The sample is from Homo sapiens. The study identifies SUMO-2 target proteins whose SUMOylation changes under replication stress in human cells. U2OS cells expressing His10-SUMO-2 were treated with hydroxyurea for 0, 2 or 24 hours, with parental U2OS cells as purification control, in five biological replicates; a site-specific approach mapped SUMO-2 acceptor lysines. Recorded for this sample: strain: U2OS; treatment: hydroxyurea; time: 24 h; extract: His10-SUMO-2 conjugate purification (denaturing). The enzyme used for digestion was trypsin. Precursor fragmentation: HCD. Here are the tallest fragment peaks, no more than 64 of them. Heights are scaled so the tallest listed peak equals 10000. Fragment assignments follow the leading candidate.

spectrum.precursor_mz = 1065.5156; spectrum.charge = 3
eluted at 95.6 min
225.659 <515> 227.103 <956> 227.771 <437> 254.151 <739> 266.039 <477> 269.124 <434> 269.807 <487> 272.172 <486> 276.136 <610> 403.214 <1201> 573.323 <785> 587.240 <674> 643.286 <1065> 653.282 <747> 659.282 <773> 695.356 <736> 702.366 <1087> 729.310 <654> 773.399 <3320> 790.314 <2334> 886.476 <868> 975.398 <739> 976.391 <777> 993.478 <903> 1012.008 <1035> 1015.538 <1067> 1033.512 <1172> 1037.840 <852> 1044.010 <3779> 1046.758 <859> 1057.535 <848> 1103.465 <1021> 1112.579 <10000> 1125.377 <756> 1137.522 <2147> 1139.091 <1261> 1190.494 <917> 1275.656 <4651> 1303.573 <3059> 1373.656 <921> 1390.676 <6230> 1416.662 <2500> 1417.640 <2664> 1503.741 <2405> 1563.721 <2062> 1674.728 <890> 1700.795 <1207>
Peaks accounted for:
y2+	272.17
y3+	403.21
y5+	573.32
y6+	702.37
y7+	773.40
y8+	886.48
y9+	1015.54
y10+	1112.58
y11+	1275.66
y12+	1390.68
y13+	1503.74
b5+	659.28
b6+	790.31
b8+	975.40
b9+	1103.47
b10+	1190.49
b11+	1303.57
b12+	1416.66
b13+	1563.72
y12-NH3+	1373.66
b10-NH3++	587.24
b11-H2O++	643.29
internal PE	227.10
internal FQ	276.14
Best match: [Carbamyl]-QRDSEMGQQSLLFQIDYPEIAEGIMPR
Confidence: 0.99
PTMs: carbamylation on the N-terminus; Calculated mass: 3193.5172 Da; Explained intensity: 67%; Measured neutral mass: 3193.525 Da